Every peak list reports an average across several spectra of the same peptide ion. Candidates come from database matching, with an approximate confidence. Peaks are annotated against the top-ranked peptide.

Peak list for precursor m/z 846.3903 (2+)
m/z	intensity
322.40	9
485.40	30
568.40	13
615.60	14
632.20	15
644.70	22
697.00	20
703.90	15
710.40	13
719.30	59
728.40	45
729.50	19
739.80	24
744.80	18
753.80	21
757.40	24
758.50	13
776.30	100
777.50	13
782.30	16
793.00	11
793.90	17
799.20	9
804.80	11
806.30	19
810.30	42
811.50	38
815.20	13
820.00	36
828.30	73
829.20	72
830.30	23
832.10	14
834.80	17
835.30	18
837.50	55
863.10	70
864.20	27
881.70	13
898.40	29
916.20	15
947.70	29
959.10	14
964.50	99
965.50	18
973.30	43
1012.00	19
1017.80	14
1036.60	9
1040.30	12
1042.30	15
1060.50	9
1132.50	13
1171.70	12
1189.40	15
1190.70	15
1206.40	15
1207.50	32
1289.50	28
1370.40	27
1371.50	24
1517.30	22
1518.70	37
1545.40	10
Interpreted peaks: {"y(2)": 322.40, "y(3)": 485.40, "y(4)": 632.20, "y(5)": 719.30, "y(6)": 776.30, "y(7)": 863.10, "y(8)": 964.50, "y(10)": 1206.40, "y(11)²⁺": 697.00, "b(6)": 728.40, "b(9)": 973.30, "b(10)": 1060.50, "b(11)": 1207.50, "b(12)": 1370.40, "b(6)-H2O": 710.40, "b(8)-H2O": 898.40, "b(11)-H2O or y(10)-NH3": 1189.40, "prec-H2O²⁺": 837.50, "b(6)+i": 729.50, "y(7)+i": 864.20, "y(8)+i": 965.50, "b(12)+i": 1371.50}
Candidate: GEIWELTSGSM(ox)YFR, probability 99%
Modified residues: oxidation on M11
Molecular formula: C76H110N18O24S
Theoretical neutral mass: 1690.7661 Da
Bonds covered: 9 of 13
Protein match: TBC domain-containing protein C215.01 (SPBC215.01, O43048)
Organism: Schizosaccharomyces pombe

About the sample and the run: Species: Schizosaccharomyces pombe. The fragments were produced by CID. Low-resolution MS/MS; allow 0.5 m/z on fragment masses.